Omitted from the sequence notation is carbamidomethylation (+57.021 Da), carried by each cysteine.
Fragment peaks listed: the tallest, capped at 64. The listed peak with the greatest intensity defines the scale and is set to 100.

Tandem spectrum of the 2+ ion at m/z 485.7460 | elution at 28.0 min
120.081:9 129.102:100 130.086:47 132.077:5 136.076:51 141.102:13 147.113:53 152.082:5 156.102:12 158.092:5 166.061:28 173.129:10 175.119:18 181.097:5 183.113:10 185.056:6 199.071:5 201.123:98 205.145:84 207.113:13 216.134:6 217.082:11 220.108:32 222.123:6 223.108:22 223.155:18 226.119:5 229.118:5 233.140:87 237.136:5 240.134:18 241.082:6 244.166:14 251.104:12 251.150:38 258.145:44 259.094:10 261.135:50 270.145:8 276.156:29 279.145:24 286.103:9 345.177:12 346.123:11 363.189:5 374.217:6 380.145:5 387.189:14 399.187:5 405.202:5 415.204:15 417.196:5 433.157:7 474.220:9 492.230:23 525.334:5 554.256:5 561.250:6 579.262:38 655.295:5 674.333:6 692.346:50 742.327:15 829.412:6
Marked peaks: y_1-H2O (129.102), y_1 (147.113), b_2-H2O (261.135), y_6 (692.346), y_1-NH3 (130.086), y_2-H2O (258.145), y_5 (579.262), a_2 (251.150), y_2 (276.156), b_2 (279.145), y_4 (492.230), b_4^2 (240.134), y_7^2 (415.204), y_3-H2O (387.189), internal-SEE (346.123), y_4-H2O (474.220), internal-SSEE (433.157), b_3-H2O (374.217), y_6-H2O (674.333), y_5-H2O (561.250), y_7 (829.412), internal-LSSE (417.196), y_3 (405.202)
Possible peptides: {"[Acetyl]-VHLSSEEK": 0.99}
Modified residues: acetylation on the N-terminus | Molecular formula: C41H67N11O16 | Monoisotopic mass: 969.4767 Da | Error: +0.7 ppm

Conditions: The protein sample was treated with trypsin for digestion. The peptides were measured on Q Exactive.